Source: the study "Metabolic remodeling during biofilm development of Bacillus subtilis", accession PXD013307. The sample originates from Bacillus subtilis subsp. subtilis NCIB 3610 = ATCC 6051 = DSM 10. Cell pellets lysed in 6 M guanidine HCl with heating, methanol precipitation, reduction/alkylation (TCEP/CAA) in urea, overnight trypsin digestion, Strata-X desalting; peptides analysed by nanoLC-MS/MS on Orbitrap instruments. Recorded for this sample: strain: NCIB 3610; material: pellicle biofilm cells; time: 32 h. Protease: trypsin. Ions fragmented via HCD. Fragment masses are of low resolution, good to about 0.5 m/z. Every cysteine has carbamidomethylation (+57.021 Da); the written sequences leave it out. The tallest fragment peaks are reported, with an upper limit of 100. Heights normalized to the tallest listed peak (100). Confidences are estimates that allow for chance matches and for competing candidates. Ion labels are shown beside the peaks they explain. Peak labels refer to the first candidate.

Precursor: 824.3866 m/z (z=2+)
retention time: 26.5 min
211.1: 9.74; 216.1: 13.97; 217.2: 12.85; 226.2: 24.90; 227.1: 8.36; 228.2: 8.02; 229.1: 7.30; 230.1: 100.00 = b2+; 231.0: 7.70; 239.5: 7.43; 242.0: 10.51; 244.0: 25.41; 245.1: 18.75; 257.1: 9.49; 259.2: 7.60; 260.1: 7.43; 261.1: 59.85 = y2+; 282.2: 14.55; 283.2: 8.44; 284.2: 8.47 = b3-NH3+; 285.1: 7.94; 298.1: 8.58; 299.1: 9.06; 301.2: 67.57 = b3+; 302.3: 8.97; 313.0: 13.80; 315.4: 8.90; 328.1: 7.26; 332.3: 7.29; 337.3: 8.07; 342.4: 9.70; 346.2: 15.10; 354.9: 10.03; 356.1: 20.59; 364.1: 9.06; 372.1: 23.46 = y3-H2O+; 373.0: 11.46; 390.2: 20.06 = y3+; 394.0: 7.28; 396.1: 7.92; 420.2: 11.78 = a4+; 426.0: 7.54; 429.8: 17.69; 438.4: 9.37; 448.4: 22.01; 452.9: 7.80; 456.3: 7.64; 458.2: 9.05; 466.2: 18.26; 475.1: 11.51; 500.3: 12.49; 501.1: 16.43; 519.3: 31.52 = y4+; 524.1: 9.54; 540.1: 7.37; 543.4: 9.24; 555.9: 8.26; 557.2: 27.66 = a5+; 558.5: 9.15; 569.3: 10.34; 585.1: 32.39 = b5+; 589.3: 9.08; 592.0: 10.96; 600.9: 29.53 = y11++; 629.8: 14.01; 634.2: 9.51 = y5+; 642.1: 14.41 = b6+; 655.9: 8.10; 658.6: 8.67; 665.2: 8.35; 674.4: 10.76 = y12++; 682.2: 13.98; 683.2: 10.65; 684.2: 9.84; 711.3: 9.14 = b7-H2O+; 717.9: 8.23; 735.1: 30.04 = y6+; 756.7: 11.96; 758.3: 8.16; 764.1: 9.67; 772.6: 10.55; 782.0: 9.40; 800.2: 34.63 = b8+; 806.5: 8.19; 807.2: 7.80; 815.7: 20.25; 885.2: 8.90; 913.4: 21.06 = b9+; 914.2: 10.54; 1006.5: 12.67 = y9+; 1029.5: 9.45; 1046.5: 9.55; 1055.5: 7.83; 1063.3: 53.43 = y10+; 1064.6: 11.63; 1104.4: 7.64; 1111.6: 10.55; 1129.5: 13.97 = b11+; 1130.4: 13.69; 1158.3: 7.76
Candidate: TQAFHGSAITDEENK
Certainty: 99%
Alternative assignments: none
Formula: C69H106N20O27 | Calculated monoisotopic mass: 1646.7536 Da | Error: +3.0 ppm | Explained intensity: 42% | Cleavages seen: 11 of 14 | Protein: UPF0173 metal-dependent hydrolase YtkL (ytkL, Q795U4) | Residues: 104-118 | Taxon: Bacillus subtilis